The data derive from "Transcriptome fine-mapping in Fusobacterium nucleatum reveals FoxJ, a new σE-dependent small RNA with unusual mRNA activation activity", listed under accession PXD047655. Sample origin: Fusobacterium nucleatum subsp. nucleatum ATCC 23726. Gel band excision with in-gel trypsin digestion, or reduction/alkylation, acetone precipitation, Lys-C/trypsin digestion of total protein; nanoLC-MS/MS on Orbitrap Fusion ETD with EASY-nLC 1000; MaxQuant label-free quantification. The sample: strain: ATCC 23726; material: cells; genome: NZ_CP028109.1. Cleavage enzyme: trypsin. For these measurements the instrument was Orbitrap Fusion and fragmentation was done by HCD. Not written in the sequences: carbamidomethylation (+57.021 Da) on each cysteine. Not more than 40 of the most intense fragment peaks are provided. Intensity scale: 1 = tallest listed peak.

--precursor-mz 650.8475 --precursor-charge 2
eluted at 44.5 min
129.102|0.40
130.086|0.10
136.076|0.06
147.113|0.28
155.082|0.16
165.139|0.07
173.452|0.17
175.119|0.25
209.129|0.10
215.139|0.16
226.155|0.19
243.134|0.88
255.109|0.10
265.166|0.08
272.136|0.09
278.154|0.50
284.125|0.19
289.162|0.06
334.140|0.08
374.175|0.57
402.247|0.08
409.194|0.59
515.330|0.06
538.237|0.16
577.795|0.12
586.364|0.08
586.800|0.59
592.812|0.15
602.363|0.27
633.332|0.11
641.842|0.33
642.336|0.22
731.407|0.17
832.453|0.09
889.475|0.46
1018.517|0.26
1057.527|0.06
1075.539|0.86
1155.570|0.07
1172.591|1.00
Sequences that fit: {"KPGEGTESIINR": "99%"}
Modified residues: none
Chemical formula: C54H93N17O20
Calculated monoisotopic mass: 1299.6783 Da
Explained intensity: 57%
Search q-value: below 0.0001
Protein: Choline/ethanolamine kinase (HMPREF0397_0551, D5RBG6)
Protein positions: 285-296
Precursor neutral mass: 1299.680 Da
Order taken from the database: none
Annotation: 155.08: internal PG; 175.12: y1; 209.13: b2-NH3; 226.16: b2; 265.17: b3-H2O; 272.14: y2-NH3; 284.13: internal PGE; 289.16: y2; 402.25: y3; 515.33: y4; 577.80: y11-H2O²⁺; 586.80: y11²⁺; 602.36: y5; 641.84: p-H2O²⁺; 642.34: p-NH3²⁺; 731.41: y6; 832.45: y7; 889.48: y8; 1018.52: y9; 1057.53: y10-H2O; 1075.54: y10; 1155.57: y11-NH3; 1172.59: y11